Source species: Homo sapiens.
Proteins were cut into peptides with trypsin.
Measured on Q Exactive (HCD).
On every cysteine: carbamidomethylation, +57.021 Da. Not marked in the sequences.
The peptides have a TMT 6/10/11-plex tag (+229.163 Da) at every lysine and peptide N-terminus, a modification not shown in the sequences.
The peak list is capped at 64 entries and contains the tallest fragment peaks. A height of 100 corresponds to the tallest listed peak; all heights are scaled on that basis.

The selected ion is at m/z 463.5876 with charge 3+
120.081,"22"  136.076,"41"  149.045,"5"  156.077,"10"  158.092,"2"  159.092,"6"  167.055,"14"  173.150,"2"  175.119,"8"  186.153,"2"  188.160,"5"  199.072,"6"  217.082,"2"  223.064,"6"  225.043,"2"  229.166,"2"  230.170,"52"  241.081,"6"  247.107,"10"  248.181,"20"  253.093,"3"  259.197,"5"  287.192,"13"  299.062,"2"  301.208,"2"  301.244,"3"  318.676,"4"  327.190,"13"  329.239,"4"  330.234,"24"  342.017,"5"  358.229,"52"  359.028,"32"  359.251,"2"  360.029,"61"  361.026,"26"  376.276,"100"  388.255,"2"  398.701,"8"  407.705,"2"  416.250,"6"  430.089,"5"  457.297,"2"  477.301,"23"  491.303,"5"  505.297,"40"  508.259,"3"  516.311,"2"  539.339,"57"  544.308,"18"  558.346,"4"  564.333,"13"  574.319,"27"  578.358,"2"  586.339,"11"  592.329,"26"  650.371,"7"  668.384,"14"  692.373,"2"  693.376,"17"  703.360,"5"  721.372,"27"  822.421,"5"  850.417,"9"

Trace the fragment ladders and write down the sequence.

The precursor sits at m/z 463.5876 with charge 3+, so the neutral mass is 1387.741 Da.

The y-ion series, read from the C-terminus, with a start of 19.018 (water plus a proton):
y1 376.276: +357.258 = K(+229.16)
y2 539.339: +163.063 = Y
y3 668.384: +129.045 = E
Difference between MH+ and the last y ion: 720.36 = a gap, not read here

Stepping through the b ions from the N-terminus, beginning from a proton (1.007):
b1 287.192: +286.185 = G with the terminal +229.16
b2 358.229: +71.037 = A
b3 505.297: +147.068 = F
b4 592.329: +87.032 = S
b5 721.372: +129.043 = E
b6 850.417: +129.045 = E
Step from the final b ion to the whole peptide (MH+ - H2O): 520.32 = a gap that could be K(+229.16) + Y

Matched peptide: GAFSEEYK. Calculated mass: 1387.739 Da.

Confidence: very strong
Annotated peaks:
376.276,y1
539.339,y2
230.170,cleaved tag
358.229,b2
136.076,Imm-Y
505.297,b3
574.319,b4-H2O
721.372,b5
592.329,b4
330.234,a2
477.301,a3
120.081,Imm-F
693.376,a5
668.384,y3
287.192,b1
564.333,a4
850.417,b6
650.371,y3-H2O
199.072,internal SE-H2O
703.360,b5-H2O
822.421,a6
259.197,a1
217.082,internal SE
359.251,y1-NH3